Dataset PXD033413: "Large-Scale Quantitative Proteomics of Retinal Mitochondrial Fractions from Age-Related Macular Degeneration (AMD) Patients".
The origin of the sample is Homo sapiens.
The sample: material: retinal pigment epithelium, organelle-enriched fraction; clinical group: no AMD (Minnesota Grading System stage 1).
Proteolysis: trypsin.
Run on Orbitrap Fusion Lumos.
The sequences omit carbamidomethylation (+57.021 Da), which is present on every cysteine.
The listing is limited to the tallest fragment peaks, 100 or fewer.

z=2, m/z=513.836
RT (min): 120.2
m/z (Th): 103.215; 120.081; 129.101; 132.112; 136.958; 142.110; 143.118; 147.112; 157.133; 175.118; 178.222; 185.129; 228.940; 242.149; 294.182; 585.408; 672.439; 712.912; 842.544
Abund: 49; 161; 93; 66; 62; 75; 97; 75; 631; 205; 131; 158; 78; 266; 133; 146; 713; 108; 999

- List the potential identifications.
  1) ALGLSALLLR, probability 0.99

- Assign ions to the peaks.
  y8	842.54
y6	672.44
a2	157.13
b3	242.15
y1	175.12
b2	185.13
y5	585.41

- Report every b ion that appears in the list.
  b2 and b3.

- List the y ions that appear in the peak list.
  y1, y5, y6 and y8.

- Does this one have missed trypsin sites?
  The peptide contains none.

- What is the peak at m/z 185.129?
  The identity of the m/z 185.129 peak is b2: the first 2 residues (AL), charge 1+.